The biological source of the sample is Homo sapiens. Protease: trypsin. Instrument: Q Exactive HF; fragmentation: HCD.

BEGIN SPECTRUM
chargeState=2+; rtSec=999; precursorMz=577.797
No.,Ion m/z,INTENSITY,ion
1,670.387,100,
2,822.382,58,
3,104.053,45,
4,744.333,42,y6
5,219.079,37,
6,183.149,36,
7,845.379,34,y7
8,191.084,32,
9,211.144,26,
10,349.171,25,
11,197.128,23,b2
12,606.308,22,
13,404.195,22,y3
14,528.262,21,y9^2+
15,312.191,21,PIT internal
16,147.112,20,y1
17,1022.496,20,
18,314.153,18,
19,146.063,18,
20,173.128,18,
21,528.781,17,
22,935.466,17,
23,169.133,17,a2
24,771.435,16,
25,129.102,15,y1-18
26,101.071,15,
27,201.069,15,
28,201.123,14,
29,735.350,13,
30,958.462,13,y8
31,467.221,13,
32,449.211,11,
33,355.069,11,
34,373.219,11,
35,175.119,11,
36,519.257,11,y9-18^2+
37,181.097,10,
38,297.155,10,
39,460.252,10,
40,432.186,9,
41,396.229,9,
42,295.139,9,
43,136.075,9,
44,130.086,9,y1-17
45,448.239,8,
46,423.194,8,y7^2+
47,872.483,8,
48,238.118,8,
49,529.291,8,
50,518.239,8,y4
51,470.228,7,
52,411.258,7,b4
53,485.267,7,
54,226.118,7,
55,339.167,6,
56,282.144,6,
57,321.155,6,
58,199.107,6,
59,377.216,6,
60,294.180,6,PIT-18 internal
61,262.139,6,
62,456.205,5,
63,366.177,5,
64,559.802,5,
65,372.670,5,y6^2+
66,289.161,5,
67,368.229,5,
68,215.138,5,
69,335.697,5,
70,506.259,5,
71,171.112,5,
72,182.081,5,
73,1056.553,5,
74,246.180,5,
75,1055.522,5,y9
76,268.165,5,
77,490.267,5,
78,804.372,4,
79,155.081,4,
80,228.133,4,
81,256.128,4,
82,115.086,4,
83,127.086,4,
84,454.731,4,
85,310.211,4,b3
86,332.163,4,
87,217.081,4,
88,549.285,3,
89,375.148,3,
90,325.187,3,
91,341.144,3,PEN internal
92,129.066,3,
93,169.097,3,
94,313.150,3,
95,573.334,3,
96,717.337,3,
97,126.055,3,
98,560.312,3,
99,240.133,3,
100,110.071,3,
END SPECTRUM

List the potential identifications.
VPITPENPC(cam)K (firm, 99%)

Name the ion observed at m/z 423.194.
That's y7^2+ at m/z 423.194, in other words the last 7 residues (TPENPCK), charge 2+.